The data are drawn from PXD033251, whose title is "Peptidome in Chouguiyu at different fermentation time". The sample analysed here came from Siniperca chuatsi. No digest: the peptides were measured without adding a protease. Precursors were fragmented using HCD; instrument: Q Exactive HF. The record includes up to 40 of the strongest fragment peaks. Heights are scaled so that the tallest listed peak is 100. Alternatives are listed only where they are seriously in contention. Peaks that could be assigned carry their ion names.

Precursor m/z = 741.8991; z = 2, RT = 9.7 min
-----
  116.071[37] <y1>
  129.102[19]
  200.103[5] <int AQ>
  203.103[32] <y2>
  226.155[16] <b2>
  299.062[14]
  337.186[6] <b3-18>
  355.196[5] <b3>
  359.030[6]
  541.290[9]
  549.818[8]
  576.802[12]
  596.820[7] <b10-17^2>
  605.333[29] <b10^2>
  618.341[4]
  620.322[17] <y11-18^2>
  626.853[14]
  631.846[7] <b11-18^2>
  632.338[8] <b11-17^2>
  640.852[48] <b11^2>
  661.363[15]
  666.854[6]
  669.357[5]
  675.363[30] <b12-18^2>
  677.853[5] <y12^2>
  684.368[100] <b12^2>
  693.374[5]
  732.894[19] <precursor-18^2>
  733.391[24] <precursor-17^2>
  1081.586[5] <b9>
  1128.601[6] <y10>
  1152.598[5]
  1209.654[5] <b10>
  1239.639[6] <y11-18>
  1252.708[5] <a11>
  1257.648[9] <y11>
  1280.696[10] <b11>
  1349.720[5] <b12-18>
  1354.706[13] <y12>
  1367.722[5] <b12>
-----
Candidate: KPEKERIEAQASP
Reliability: secure
Modified residues: none
Calculated mass: 1481.7838 Da
Explained intensity: 79%
Bond coverage: 7 of 12